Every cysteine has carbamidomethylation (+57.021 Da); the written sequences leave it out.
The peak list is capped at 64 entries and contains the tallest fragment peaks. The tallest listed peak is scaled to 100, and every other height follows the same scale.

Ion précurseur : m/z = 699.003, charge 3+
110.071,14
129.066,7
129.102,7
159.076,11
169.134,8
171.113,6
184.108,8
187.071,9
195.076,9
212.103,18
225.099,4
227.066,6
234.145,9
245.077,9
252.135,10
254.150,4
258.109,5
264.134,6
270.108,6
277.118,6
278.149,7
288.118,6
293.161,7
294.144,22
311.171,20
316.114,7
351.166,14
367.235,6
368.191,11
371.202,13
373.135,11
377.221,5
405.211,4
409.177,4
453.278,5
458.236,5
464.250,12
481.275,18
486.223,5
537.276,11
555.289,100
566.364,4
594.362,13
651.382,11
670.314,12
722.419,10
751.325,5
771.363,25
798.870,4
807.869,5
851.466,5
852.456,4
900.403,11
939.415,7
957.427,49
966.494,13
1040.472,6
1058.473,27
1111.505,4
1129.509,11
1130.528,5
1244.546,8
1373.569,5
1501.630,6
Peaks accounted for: 234.15: y2 +SK; 371.20: y3 +H; 458.24: y4 +S; 555.29: y5 +P; 278.15: y5++; 670.31: y6 +D; 771.36: y7 +T; 900.40: y8 +E; 957.43: y9 +G; 1058.47: y10 +T; 1129.51: y11 +A; 1244.55: y12 +N[+0.9840]; 1373.57: y13 +E; 1501.63: y15 +GA; 751.33: y15++; 807.87: y16++ +I; 212.10: b2 +NP; 311.17: b3 +V; 368.19: b4 +G; 481.28: b5 +L; 594.36: b6 +I; 651.38: b7 +G; 722.42: b8 +A; 851.47: b9 +E; 966.49: b10 +N[+0.9840]; 129.10: y1-H2O; 537.28: y5-H2O; 939.42: y9-H2O; 1040.47: y10-H2O; 1111.51: y11-H2O; 798.87: y16-H2O++; 195.08: b2-NH3; 293.16: b3-H2O; 294.14: b3-NH3; 351.17: b4-NH3; 464.25: b5-NH3; 184.11: a2; 566.36: a6; 129.07: int. GA; 159.08: int. TG; 171.11: int. GL; 187.07: int. N[+0.9840]A; 225.10: int. SH; 227.07: int. EN[+0.9840]-H2O; 245.08: int. EN[+0.9840]; 254.15: int. PVG; 258.11: int. GAE; 270.11: int. N[+0.9840]AT-H2O; 288.12: int. N[+0.9840]AT; 316.11: int. AEN[+0.9840]; 367.24: int. PVGL; 373.14: int. GAEN[+0.9840]; 110.07: immonium H
Shortlist:
- NPVGLIGAEN[+0.9840]ATGETDPSHSK (confident, 98%)
Modifications: deamidation on N10
Calculated monoisotopic mass: 2093.9865 Da
Matched intensity: 91%
Bonds covered: 18 of 20
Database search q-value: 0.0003
Protein: Biotinidase (BTD, P43251)
Neutral mass: 2093.987 Da

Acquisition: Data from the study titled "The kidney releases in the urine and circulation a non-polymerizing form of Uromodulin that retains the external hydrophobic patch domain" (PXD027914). The specimen is from Homo sapiens. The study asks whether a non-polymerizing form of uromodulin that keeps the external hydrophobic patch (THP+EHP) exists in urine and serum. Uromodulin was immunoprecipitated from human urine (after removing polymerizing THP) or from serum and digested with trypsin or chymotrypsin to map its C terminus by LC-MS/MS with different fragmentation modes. Conditions of this sample: material: urine; method: Orbitrap Exploris 480, FAIMS 3 compensation voltages, 180 min gradient. Digestion of the proteins employed trypsin. The spectra were recorded with HCD fragmentation.